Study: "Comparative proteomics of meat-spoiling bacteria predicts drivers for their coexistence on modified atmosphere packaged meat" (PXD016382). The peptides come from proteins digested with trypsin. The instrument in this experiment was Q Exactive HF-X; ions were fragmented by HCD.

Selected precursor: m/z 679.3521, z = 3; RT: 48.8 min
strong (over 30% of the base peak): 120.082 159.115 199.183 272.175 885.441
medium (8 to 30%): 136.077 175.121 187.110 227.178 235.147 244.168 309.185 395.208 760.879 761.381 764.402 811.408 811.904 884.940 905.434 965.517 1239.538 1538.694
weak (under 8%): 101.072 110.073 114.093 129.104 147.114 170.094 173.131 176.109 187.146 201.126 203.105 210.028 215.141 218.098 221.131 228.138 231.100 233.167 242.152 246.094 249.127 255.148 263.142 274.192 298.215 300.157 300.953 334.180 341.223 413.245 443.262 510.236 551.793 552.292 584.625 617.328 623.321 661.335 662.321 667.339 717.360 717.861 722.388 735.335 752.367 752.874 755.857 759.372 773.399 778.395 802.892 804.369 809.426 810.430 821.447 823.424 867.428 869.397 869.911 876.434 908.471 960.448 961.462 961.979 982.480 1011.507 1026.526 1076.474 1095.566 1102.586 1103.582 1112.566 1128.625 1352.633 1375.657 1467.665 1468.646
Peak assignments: 175.121 y(1) +R; 272.175 y(2) +P; 662.321 y(6); 755.857 y(13)++; 869.911 y(15)++ +DI; 905.434 y(16)++ +A; 961.979 y(17)++ +I; 227.178 b(2) +LI; 298.215 b(3) +A; 413.245 b(4) +D; 761.381 b(13)++; 255.148 y(2)-NH3; 249.127 y(5)-H2O++; 1026.526 y(9)-H2O; 752.874 b(13)-NH3++; 199.183 a(2); 300.157 int. IAD; 120.082 immonium F; 136.077 immonium Y
Candidate peptides:
  LIADIYTSDREPFAGDPR | near certain
Mods: none | Chemical formula: C90H138N24O30 | Monoisotopic mass: 2035.0011 Da | Bonds covered: 9 of 17